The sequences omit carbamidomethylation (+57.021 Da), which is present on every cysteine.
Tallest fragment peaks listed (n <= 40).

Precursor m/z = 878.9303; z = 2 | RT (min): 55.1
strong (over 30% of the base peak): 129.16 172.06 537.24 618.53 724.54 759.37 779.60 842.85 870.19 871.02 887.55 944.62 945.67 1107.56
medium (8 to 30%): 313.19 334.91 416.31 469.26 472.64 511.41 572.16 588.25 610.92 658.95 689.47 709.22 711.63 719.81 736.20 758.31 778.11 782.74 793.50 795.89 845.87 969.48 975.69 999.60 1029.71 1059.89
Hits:
- (+43.01)-QYSDLYGPTTGDKIR [probable, 90%]
Modifications: carbamylation on the N-terminus
Elemental formula: C76H117N21O27
Calculated mass: 1755.8428 Da
Precursor error: +1.9 ppm
Bond coverage: 9 of 14
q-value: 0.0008
From protein: Urease subunit alpha (ureC, A0A1S1P8W5)
Position in protein: 8-22
Organism: Methylorubrum extorquens
Stretches of unproven order: S3-D4, P8-T9, G11-D12, K13-R15
Ion assignments:
416.31 y3
588.25 y5
689.47 y6
887.55 y8
944.62 y9
472.64 y9(2+)
1107.56 y10
610.92 y11(2+)
793.50 y14(2+)
172.06 b1
334.91 b2
537.24 b4
870.19 parent-H2O(2+)
945.67 y9 isotope

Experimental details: Origin (species): Methylorubrum extorquens PA1. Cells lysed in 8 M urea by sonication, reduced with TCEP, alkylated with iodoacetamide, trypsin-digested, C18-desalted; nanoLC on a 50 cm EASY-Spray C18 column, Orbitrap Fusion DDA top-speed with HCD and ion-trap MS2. Recorded for this sample: strain: PA1; material: bacterial cells; setting: in planta (Arabidopsis thaliana phyllosphere). Proteins were proteolysed with trypsin. Fragmentation: HCD; instrument: Orbitrap Fusion. Fragment tolerance: 0.5 m/z.